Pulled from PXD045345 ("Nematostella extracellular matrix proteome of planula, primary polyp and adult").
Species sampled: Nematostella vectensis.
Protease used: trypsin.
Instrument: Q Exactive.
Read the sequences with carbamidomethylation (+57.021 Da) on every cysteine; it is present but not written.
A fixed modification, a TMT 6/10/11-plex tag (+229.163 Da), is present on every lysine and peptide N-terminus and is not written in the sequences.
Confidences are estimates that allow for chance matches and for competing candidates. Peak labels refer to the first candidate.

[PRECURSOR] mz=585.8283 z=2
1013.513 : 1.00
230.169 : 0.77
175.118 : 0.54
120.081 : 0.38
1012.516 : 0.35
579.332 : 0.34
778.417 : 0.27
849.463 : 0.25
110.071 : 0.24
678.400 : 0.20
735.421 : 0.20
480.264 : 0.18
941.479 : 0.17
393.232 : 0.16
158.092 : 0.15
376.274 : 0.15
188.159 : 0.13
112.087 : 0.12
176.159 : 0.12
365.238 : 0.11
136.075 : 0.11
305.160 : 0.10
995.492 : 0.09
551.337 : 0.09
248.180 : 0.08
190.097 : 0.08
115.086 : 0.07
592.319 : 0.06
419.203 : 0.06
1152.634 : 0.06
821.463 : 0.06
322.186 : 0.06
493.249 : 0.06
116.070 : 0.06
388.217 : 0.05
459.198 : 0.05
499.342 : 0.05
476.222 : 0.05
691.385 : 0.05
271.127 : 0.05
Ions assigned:
| m/z | ion |
|---|---|
| 175.118 | y1 +R |
| 322.186 | y2 +F |
| 493.249 | y4 +GN |
| 592.319 | y5 +V |
| 691.385 | y6 +V |
| 778.417 | y7 +S |
| 393.232 | b1 +Y |
| 480.264 | b2 +S |
| 579.332 | b3 +V |
| 678.400 | b4 +V |
| 735.421 | b5 +G |
| 849.463 | b6 +N |
| 158.092 | y1-NH3 |
| 305.160 | y2-NH3 |
| 419.203 | y3-NH3 |
| 476.222 | y4-NH3 |
| 365.238 | a1 |
| 551.337 | a3 |
| 821.463 | a6 |
| 112.087 | Imm-R-NH3 |
| 120.081 | Imm-F |
| 136.075 | Imm-Y |
| 230.169 | intact tag |
Best hit: YSVVGNFR (99%)
Modified residues: only the fixed ones | Monoisotopic mass: 1169.6396 Da | Error: +2.1 ppm | Matched intensity: 61% | Cleavages seen: 7 of 7 | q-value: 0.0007 | Protein's organism: Nematostella vectensis | Residues whose order the peaks leave open: none